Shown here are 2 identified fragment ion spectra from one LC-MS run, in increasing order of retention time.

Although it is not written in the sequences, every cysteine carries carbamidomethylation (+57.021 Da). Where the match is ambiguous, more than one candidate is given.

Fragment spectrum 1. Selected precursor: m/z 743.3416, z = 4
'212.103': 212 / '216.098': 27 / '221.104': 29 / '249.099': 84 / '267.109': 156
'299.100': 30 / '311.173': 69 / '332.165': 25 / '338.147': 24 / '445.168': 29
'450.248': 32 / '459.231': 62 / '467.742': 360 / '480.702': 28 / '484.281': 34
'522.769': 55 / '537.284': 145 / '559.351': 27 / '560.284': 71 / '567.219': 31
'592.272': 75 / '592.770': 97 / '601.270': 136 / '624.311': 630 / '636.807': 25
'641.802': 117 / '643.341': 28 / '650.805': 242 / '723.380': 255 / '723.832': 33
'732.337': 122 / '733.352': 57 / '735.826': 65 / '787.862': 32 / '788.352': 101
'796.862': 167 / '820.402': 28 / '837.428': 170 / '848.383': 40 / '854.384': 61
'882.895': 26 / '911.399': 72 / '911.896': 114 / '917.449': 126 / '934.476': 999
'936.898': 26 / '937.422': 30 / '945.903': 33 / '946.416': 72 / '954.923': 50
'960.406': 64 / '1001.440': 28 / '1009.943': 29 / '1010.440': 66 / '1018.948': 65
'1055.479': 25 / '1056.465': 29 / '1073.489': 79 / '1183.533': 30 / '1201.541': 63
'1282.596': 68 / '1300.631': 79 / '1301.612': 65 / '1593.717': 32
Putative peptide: EHANDQQHIQVYEN(deam)GGSQPNVSSQFR
Assignment confidence: very high
Modified residues: deamidation on N14 | Theoretical neutral mass: 2969.3288 Da | Organism: Homo sapiens
Annotated peaks: 934.48 -> y8+, 624.31 -> y5+, 467.74 -> y8++, 723.38 -> y6+, 650.81 -> b11++, 212.10 -> int(PN), 837.43 -> y7+, 796.86 -> b13++, 267.11 -> b2+, 537.28 -> y4+, 601.27 -> b10++, 917.45 -> y8-NH3+, 732.34 -> b12++, 641.80 -> b11-H2O++, 911.90 -> b16++ M+1, 788.35 -> b13-NH3++, 592.77 -> b10-NH3++, 249.10 -> b2-H2O+, 1073.49 -> b9+, 1300.63 -> b11+, 592.27 -> b10-H2O++, 911.40 -> b16++, 946.42 -> b17-NH3++, 311.17 -> int(PNV), 1282.60 -> b11-H2O+, 1010.44 -> b18-NH3++, 1018.95 -> b18++, 960.41 -> b8+, 1201.54 -> b10+, 459.23 -> y8-NH3++, 854.38 -> b14++, 522.77 -> y9-H2O++, 954.92 -> b17++, 945.90 -> b17-H2O++, 723.83 -> b12-NH3++, 787.86 -> b13-H2O++, 450.25 -> y3+, 567.22 -> b5+, 1183.53 -> b10-H2O+, 1009.94 -> b18-H2O++, 1056.47 -> b9-NH3+, 480.70 -> b8++, 820.40 -> y7-NH3+, 216.10 -> int(SQ), 882.90 -> b15++, 1055.48 -> b9-H2O+, 338.15 -> b3+

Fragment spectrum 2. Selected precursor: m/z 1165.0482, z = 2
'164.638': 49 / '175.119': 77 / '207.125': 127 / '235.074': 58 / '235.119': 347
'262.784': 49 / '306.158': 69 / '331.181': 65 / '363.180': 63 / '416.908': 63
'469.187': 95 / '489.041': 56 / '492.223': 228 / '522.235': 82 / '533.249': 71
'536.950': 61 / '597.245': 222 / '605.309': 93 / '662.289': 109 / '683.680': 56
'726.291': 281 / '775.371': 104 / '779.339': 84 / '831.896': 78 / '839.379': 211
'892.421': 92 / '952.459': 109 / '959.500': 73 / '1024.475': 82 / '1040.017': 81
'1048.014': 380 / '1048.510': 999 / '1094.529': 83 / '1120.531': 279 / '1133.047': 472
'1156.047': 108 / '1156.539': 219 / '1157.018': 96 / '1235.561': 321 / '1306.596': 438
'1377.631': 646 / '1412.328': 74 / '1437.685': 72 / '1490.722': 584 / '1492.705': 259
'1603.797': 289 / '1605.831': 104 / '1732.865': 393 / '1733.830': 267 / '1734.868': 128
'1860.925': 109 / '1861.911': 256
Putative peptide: SM(ox)PHQEILAADEVLQESEMR
Assignment confidence: very high
Modified residues: oxidation on M2 | Theoretical neutral mass: 2328.0726 Da | Organism: Homo sapiens
Annotated peaks: 1377.63 -> y12+, 1490.72 -> y13+, 1133.05 -> precursor-CH4SO++, 1306.60 -> y11+, 1732.87 -> y15+, 1048.01 -> y18++, 235.12 -> int(PH), 1235.56 -> y10+, 1603.80 -> y14+, 726.29 -> b6+, 1120.53 -> y9+, 492.22 -> int(PHQE), 597.25 -> b5+, 1156.54 -> precursor-NH3++, 839.38 -> b7+, 207.13 -> int(PH-CO), 952.46 -> b8+, 662.29 -> b6-CH4SO+, 1860.93 -> y16+, 1156.05 -> precursor-H2O++, 775.37 -> b7-CH4SO+, 469.19 -> b4+, 605.31 -> int(PHQEI), 892.42 -> y7+, 779.34 -> y6+, 1094.53 -> b10+, 522.24 -> y4+, 175.12 -> y1+, 959.50 -> b9-CH4SO+, 1437.69 -> b13+, 533.25 -> b5-CH4SO+, 306.16 -> y2+, 363.18 -> int(PHQ), 235.07 -> b2+

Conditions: Derived from Homo sapiens. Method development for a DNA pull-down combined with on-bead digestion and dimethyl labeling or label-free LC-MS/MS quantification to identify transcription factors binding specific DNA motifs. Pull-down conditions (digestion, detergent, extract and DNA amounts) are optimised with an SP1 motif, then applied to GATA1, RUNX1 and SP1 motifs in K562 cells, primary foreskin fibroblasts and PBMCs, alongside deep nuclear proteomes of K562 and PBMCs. Proteins were subjected to digestion with trypsin. Fragmentation technique: HCD.